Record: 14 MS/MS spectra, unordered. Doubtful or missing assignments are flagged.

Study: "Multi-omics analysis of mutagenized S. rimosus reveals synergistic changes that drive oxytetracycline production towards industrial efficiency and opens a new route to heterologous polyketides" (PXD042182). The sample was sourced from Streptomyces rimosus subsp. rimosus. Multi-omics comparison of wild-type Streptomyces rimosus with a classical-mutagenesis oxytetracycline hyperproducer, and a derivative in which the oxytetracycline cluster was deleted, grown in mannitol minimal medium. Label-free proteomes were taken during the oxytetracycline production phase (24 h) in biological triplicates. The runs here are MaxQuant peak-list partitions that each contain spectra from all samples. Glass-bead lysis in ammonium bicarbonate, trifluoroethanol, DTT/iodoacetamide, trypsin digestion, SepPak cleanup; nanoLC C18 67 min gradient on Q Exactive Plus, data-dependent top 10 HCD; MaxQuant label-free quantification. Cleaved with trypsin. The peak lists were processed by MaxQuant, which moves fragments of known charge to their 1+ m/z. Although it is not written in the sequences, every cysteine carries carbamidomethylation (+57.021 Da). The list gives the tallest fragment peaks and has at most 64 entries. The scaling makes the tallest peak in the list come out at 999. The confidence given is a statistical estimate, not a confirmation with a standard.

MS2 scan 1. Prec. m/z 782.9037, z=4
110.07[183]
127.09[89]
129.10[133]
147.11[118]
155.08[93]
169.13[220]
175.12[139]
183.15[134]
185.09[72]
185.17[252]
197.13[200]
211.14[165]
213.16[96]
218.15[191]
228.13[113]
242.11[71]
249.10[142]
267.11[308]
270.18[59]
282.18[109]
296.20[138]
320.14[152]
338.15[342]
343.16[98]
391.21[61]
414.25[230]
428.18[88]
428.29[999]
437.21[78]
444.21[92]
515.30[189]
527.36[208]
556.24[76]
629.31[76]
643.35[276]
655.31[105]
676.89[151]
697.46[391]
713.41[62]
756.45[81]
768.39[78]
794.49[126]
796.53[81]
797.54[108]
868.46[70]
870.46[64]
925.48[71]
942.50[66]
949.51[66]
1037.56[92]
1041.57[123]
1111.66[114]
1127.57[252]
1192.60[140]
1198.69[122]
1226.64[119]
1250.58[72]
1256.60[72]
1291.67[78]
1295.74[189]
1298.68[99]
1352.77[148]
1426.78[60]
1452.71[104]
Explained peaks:
- 175.12: y1 +R
- 414.25: y4 +PAA
- 515.30: y5 +T
- 643.35: y6 +Q
- 1041.57: y10
- 228.13: b2 +LN
- 343.16: b3 +D
- 444.21: b4 +T
- 1127.57: b22-H2O 2+
- 110.07: immonium H
Sequences that fit:
  LNDTPVVVGAVAENQHQLSDPSTLQTPAAR - strong

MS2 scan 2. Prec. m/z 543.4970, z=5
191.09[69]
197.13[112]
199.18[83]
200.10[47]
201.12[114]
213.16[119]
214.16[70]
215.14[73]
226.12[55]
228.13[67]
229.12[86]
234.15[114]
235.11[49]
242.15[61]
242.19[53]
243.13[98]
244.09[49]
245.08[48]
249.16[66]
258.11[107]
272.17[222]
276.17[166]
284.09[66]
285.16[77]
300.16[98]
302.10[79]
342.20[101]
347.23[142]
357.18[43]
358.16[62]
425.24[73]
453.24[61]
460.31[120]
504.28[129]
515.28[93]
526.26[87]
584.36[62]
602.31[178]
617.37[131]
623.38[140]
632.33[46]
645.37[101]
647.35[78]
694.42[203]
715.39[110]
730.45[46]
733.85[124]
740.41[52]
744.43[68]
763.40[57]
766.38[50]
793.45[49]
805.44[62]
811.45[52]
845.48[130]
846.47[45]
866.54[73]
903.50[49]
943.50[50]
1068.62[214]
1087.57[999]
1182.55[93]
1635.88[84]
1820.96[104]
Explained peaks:
- 234.15: y2 +SK
- 347.23: y3 +L
- 460.31: y4 +I
- 623.38: y5 +Y
- 694.42: y6 +A
- 285.16: b3 +GQV
- 846.47: b16 2+
- 1820.96: b17 +E
- 805.44: y7-NH3
Sequences that fit:
  GQVIIKPGSVTPHTEFEAQAYILSK - strong

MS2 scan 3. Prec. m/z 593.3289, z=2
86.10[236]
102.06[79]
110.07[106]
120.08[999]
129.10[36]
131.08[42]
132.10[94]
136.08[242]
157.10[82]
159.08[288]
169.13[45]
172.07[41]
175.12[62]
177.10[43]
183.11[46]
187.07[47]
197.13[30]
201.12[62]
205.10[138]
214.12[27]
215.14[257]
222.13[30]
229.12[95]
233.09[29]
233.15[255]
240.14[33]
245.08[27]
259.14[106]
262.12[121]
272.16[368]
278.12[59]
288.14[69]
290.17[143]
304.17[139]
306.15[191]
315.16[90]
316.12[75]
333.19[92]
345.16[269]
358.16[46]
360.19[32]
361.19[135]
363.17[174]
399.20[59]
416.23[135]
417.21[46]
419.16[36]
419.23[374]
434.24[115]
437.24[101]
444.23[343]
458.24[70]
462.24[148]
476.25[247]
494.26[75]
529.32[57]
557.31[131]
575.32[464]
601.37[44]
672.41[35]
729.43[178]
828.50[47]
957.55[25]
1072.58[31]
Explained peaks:
- 175.12: y1 +R
- 601.37: y5
- 672.41: y6 +A
- 729.43: y7 +G
- 828.50: y8 +V
- 957.55: y9 +E
- 1072.58: y10 +D
- 229.12: b2 +LD
- 358.16: b3 +E
- 201.12: a2
- 86.10: immonium L/I
- 102.06: immonium E
Sequences that fit:
  LDEVGAAELLR - strong

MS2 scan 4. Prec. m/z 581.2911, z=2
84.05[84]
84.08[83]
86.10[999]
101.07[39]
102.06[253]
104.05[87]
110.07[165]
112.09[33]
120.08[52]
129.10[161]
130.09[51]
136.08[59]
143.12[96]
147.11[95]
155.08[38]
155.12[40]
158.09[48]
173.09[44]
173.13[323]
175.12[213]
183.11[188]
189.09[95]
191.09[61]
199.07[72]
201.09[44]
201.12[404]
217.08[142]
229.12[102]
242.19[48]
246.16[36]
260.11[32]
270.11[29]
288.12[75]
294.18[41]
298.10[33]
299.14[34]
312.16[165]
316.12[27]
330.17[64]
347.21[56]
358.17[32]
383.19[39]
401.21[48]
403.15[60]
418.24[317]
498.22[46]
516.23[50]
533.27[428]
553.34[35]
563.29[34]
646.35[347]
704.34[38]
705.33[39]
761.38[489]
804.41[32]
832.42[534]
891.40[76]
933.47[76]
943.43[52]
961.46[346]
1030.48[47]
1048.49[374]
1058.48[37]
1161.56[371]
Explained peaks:
- 175.12: y1 +R
- 246.16: y2 +A
- 347.21: y3 +T
- 418.24: y4 +A
- 533.27: y5 +D
- 646.35: y6 +I
- 761.38: y7 +D
- 832.42: y8 +A
- 961.46: y9 +E
- 1048.49: y10 +S
- 201.12: b2 +LS
- 330.17: b3 +E
- 401.21: b4 +A
- 516.23: b5 +D
- 158.09: y1-NH3
- 1030.48: y10-H2O
- 183.11: b2-H2O
- 312.16: b3-H2O
- 383.19: b4-H2O
- 498.22: b5-H2O
- 173.13: a2
- 155.08: int AT-H2O
- 173.09: int AT
- 189.09: int SE-CO
- 199.07: int SE-H2O
- 201.09: int EA
- 217.08: int SE
- 229.12: int DI
- 270.11: int SEA-H2O
- 288.12: int SEA
- 298.10: int EAD-H2O
- 316.12: int EAD
- 403.15: int SEAD
- 84.05: immonium E-H2O
- 86.10: immonium L/I
- 102.06: immonium E
- 112.09: immonium R-NH3
Sequences that fit:
  LSEADIDATAR - very strong

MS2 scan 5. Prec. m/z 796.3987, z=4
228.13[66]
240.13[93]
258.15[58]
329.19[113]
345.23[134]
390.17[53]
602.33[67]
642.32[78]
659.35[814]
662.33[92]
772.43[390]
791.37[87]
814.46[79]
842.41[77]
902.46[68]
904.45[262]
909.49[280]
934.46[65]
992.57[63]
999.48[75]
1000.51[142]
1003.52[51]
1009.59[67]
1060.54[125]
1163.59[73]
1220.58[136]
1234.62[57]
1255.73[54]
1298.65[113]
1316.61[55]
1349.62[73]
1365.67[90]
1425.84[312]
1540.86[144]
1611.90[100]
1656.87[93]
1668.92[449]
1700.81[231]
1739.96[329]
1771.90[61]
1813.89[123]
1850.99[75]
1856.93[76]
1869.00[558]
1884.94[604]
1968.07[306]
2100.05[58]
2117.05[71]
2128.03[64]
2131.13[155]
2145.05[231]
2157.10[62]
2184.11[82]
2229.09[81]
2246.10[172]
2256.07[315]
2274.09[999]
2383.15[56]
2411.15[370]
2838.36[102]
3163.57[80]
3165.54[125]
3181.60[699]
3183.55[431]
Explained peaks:
- 345.23: y3 +VAR
- 602.33: y6 +AAD
- 659.35: y7 +G
- 772.43: y8 +L
- 909.49: y9 +H
- 1298.65: y12 +PYE
- 2184.11: y20
- 642.32: b5
- 999.48: b8 +LED
- 1316.61: b11 +TTD
- 1700.81: b14 +RLD
- 1813.89: b15 +L
- 1884.94: b16 +A
- 2145.05: b18 +PY
- 2274.09: b19 +E
- 2411.15: b20 +H
- 2838.36: b25
- 934.46: b16-NH3 2+
- 2128.03: b18-NH3
- 2256.07: b19-H2O
- 1856.93: a16
- 2117.05: a18
- 2246.10: a19
- 2383.15: a20
- 390.17: int PYE
Sequences that fit:
  QLREDLEDTTDRLDLAPYEHLGAADVAR - strong

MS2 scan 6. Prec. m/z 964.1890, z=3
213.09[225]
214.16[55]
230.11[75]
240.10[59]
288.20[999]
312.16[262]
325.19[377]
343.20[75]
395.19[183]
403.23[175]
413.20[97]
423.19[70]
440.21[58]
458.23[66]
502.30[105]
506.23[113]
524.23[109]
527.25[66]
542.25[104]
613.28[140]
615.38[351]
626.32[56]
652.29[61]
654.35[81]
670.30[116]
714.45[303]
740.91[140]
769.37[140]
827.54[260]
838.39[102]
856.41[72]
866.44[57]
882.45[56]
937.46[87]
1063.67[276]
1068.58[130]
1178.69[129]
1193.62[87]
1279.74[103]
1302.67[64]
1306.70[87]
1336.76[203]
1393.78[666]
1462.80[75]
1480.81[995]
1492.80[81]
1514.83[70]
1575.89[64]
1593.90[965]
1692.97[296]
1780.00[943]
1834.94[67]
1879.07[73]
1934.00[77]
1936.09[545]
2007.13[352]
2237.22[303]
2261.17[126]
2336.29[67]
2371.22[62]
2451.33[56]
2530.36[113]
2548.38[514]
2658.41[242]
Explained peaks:
- 288.20: y2 +LR
- 403.23: y3 +D
- 502.30: y4 +V
- 615.38: y5 +L
- 714.45: y6 +V
- 827.54: y7 +L
- 1063.67: y9 +VH
- 1178.69: y10 +D
- 1279.74: y11 +T
- 1336.76: y12 +G
- 1393.78: y13 +G
- 1480.81: y14 +S
- 740.91: y14 2+
- 1593.90: y15 +L
- 1692.97: y16 +V
- 1780.00: y17 +S
- 1879.07: y18 +V
- 1936.09: y19 +G
- 2007.13: y20 +A
- 2237.22: y22 +TE
- 2336.29: y23 +V
- 2451.33: y24 +D
- 2548.38: y25 +P
- 343.20: b3 +LTQ
- 1462.80: y14-H2O
- 1575.89: y15-H2O
- 2530.36: y25-H2O
- 2658.41: y26-H2O
- 325.19: b3-H2O
- 866.44: b8-H2O
- 937.46: b9-H2O
- 213.09: int PD
- 230.11: int TQ
- 312.16: int PDV
- 413.20: int PDVT
- 440.21: int QPDV
- 542.25: int PDVTE
- 613.28: int PDVTEA
Sequences that fit:
  LTQPDVTEAGVSVLSGGTDVHLVLVDLR - very strong

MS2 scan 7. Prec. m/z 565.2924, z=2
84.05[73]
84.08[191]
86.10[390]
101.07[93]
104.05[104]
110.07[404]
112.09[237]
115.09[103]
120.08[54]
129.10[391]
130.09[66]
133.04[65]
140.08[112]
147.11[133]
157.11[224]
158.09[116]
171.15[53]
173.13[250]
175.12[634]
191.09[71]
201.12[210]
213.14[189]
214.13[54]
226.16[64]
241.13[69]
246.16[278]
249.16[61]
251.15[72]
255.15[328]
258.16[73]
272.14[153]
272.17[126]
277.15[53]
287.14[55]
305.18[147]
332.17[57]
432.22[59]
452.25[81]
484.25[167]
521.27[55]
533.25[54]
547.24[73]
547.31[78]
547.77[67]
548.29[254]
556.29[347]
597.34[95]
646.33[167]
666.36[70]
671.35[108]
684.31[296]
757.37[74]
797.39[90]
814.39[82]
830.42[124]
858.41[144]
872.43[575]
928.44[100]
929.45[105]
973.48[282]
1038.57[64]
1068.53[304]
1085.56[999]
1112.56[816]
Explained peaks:
- 175.12: y1 +R
- 272.17: y2 +P
- 533.25: y4 +CT
- 646.33: y5 +I
- 872.43: y7 +PE
- 973.48: y8 +T
- 258.16: b2 +RT
- 484.25: b4 +PE
- 597.34: b5 +I
- 757.37: b6 +C
- 858.41: b7 +T
- 157.11: y1-H2O
- 158.09: y1-NH3
- 255.15: y2-NH3
- 241.13: b2-NH3
- 830.42: a7
- 556.29: p-H2O 2+
- 84.05: immonium E-H2O
- 86.10: immonium L/I
- 112.09: immonium R-NH3
- 133.04: immonium C(cam)
Sequences that fit:
  RTPEICTPR - very strong

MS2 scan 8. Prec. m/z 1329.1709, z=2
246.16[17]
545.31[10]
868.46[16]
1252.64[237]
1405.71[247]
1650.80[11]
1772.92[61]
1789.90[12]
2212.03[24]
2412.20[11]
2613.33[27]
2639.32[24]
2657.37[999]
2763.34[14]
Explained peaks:
- 246.16: y2 +AR
- 545.31: y5 +VAE
- 868.46: y8 +PPE
- 1252.64: y11 +PWT
- 1650.80: y15
- 1405.71: b15
- 1789.90: b18 +PWT
- 2412.20: b24
Sequences that fit:
  AAAAPGELAVRPGEDPWTPPEVAEAR - weak

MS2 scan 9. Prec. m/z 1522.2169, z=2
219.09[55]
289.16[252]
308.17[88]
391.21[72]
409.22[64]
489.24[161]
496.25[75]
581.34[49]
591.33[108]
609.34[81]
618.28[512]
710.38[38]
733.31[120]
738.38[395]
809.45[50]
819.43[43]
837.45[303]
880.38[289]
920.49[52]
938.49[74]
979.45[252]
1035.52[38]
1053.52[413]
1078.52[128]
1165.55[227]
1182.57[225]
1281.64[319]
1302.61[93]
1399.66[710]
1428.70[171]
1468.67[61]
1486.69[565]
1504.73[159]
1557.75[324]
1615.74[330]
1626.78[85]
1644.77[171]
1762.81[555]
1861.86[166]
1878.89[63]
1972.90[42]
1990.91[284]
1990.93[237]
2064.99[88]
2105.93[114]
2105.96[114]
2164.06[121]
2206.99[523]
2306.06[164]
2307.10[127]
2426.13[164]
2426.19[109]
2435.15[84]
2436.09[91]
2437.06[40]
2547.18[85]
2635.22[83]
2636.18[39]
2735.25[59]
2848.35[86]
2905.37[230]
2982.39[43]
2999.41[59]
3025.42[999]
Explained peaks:
- 289.16: y2 +NR
- 489.24: y4 +AE
- 618.28: y5 +E
- 733.31: y6 +D
- 880.38: y7 +F
- 979.45: y8 +V
- 1078.52: y9 +V
- 1165.55: y10 +S
- 1302.61: y11 +H
- 1399.66: y12 +P
- 1486.69: y13 +S
- 1615.74: y14 +E
- 1762.81: y15 +F
- 1861.86: y16 +V
- 1990.91: y17 +E
- 2105.93: y18 +D
- 2206.99: y19 +T
- 2306.06: y20 +V
- 2635.22: y23 +SLE
- 308.17: b3 +HGL
- 409.22: b4 +T
- 496.25: b5 +S
- 609.34: b6 +L
- 738.38: b7 +E
- 837.45: b8 +V
- 938.49: b9 +T
- 1053.52: b10 +D
- 1182.57: b11 +E
- 1281.64: b12 +V
- 1428.70: b13 +F
- 1557.75: b14 +E
- 1644.77: b15 +S
- 1878.89: b17 +PH
- 2064.99: b19 +SV
- 2164.06: b20 +V
- 2426.13: b22 +FD
- 1468.67: y13-H2O
- 1972.90: y17-H2O
- 391.21: b4-H2O
- 591.33: b6-H2O
- 819.43: b8-H2O
- 920.49: b9-H2O
- 1035.52: b10-H2O
- 1626.78: b15-H2O
- 581.34: a6
- 710.38: a7
- 809.45: a8
Sequences that fit:
  HGLTSLEVTDEVFESPHSVVFDEAENR - very strong

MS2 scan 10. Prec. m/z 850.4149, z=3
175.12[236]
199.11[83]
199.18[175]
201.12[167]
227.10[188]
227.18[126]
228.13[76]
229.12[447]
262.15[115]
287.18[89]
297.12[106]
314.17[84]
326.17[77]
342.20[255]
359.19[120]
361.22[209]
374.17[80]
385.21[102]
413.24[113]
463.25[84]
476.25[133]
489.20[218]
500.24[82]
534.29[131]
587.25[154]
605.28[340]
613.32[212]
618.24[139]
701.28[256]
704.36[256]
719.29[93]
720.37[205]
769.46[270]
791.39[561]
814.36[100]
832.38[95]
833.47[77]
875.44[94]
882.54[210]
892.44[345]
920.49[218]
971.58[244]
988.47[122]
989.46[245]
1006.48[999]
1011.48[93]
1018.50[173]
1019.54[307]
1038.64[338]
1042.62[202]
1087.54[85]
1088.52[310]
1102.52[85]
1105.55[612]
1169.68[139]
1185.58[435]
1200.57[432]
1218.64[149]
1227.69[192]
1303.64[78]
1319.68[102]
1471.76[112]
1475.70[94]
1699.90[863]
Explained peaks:
- 175.12: y1 +R
- 262.15: y2 +S
- 361.22: y3 +V
- 476.25: y4 +D
- 704.36: y6 +VE
- 791.39: y7 +S
- 892.44: y8 +T
- 1006.48: y9 +N
- 1105.55: y10 +V
- 1218.64: y11 +L
- 1319.68: y12 +T
- 229.12: b2 +VE
- 342.20: b3 +L
- 413.24: b4 +A
- 613.32: b6 +AE
- 988.47: y9-H2O
- 989.46: y9-NH3
- 1087.54: y10-H2O
- 1088.52: y10-NH3
- 201.12: a2
- 199.11: int EP-CO
- 227.10: int EP
- 374.17: int PEF
- 385.21: int ELAA
- 489.20: int PEFD
- 618.24: int PEFDE
- 719.29: int PEFDET
Sequences that fit:
  VELAAEPEFDETLVNTSVEDVSR - very strong

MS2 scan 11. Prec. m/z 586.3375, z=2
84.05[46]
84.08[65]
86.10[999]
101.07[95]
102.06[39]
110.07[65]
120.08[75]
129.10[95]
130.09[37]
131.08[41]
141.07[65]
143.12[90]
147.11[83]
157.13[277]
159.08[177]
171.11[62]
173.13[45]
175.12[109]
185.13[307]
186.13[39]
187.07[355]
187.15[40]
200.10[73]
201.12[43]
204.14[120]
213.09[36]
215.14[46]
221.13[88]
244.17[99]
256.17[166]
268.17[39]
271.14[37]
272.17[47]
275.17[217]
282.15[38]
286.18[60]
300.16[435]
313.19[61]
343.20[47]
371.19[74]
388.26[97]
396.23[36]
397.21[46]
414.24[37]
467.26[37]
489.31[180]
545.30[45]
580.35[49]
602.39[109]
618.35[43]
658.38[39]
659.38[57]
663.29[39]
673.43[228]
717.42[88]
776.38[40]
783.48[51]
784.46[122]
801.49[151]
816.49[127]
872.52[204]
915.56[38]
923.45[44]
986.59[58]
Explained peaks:
- 147.11: y1 +K
- 204.14: y2 +G
- 275.17: y3 +A
- 388.26: y4 +I
- 489.31: y5 +T
- 602.39: y6 +L
- 673.43: y7 +A
- 801.49: y8 +Q
- 872.52: y9 +A
- 187.07: b2 +GE
- 300.16: b3 +L
- 371.19: b4 +A
- 129.10: y1-H2O
- 130.09: y1-NH3
- 783.48: y8-H2O
- 784.46: y8-NH3
- 282.15: b3-H2O
- 159.08: a2
- 343.20: a4
- 157.13: int LA-CO
- 185.13: int LA
- 187.15: int LT-CO
- 200.10: int AQ
- 215.14: int LT
- 268.17: int ALT-H2O
- 271.14: int AQA
- 286.18: int ALT
- 313.19: int LAQ
- 414.24: int QALT
- 84.05: immonium E-H2O
- 84.08: immonium K-NH3
- 86.10: immonium L/I
- 101.07: immonium Q
- 102.06: immonium E
- 186.13: int LA M+1
Sequences that fit:
  GELAQALTIAGK - very strong

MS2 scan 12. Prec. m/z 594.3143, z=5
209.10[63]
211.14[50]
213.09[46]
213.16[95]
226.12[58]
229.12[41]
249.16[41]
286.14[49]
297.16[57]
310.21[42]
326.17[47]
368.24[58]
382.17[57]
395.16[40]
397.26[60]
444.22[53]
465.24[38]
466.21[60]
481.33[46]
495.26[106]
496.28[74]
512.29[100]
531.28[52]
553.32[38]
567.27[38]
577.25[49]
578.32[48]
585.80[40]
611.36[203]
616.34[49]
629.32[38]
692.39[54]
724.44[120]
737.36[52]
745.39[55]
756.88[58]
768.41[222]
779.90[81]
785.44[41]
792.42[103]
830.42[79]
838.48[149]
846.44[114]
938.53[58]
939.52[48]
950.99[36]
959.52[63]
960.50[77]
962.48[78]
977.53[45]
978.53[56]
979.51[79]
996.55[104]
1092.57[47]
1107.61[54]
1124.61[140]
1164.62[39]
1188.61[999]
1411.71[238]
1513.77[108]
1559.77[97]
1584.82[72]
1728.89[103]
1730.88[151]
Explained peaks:
- 397.26: y3 +HLK
- 512.29: y4 +D
- 611.36: y5 +V
- 724.44: y6 +L
- 838.48: y7 +N
- 939.52: y8 +T
- 996.55: y9 +G
- 1124.61: y11 +GA
- 737.36: b8
- 756.88: b17 2+
- 1730.88: b19 +AF
- 950.99: b21 2+ +LG
- 495.26: y4-NH3
- 978.53: y9-H2O
- 979.51: y9-NH3
- 1107.61: y23-NH3 2+
- 531.28: b12-H2O 2+
- 226.12: int PGA
- 297.16: int PGAA
- 444.22: int PGAAF
Sequences that fit:
  ATDAAHAVATVAAHPGAAFLGAGTNLVDHLK - strong

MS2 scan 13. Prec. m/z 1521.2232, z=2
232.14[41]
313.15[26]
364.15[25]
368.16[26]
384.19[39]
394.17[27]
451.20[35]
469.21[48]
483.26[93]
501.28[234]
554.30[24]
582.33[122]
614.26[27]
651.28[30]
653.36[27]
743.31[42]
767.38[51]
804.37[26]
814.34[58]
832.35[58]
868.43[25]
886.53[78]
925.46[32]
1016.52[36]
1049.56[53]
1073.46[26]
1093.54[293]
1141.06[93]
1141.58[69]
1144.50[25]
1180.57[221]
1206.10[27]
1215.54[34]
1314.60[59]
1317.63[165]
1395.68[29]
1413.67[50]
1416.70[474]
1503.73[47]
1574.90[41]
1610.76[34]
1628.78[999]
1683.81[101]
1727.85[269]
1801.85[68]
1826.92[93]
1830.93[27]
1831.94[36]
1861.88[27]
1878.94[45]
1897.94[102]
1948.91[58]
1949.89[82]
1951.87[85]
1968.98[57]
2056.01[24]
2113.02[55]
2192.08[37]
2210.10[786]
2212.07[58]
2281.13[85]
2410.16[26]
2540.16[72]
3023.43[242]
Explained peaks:
- 232.14: y2 +GR
- 501.28: y5 +PTA
- 767.38: y7 +HE
- 868.43: y8 +T
- 925.46: y9 +G
- 1093.54: y11 +PA
- 1180.57: y12 +S
- 1317.63: y13 +H
- 1416.70: y14 +V
- 1628.78: y16 +PD
- 1727.85: y17 +V
- 1826.92: y18 +V
- 1897.94: y19 +A
- 1968.98: y20 +A
- 2056.01: y21 +S
- 2113.02: y22 +G
- 2210.10: y23 +P
- 2281.13: y24 +A
- 1141.06: y24 2+
- 2410.16: y25 +E
- 368.16: b3 +GFY
- 469.21: b4 +T
- 832.35: b7 +YEA
- 1073.46: b10 +PGS
- 1144.50: b11 +A
- 1215.54: b12 +A
- 1314.60: b13 +V
- 1413.67: b14 +V
- 1861.88: b18
- 1948.91: b19 +S
- 483.26: y5-H2O
- 1610.76: y16-H2O
- 2192.08: y23-H2O
- 451.20: b4-H2O
- 614.26: b5-H2O
- 743.31: b6-H2O
- 814.34: b7-H2O
- 1395.68: b14-H2O
- 313.15: int APGS
- 364.15: int YEA
- 384.19: int PGSAA
Sequences that fit:
  GFYTYEAPGSAAVVPDVHSPAGTHEPTAGR - very strong

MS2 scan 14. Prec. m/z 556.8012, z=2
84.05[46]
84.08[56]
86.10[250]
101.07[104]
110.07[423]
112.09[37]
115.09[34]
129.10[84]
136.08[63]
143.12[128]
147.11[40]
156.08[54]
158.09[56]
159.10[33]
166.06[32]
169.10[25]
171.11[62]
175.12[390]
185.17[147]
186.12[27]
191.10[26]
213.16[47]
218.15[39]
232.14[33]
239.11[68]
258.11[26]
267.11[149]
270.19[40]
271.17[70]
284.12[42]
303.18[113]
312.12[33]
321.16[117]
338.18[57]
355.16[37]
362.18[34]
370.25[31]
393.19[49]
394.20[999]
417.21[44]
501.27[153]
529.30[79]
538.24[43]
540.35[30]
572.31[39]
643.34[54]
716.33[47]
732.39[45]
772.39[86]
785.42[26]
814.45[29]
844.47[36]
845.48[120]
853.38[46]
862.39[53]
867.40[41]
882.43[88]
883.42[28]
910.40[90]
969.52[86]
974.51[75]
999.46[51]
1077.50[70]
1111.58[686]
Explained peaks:
- 147.11: y1 +K
- 218.15: y2 +A
- 501.27: y5 +PAD
- 572.31: y6 +A
- 643.34: y7 +A
- 772.39: y8 +E
- 213.16: b2 +IV
- 129.10: y1-H2O
- 882.43: y9-H2O
- 883.42: y9-NH3
- 185.17: a2
- 84.05: immonium E-H2O
- 84.08: immonium K-NH3
- 86.10: immonium L/I
- 101.07: immonium Q
Sequences that fit:
  IVQEAAPADAK - very strong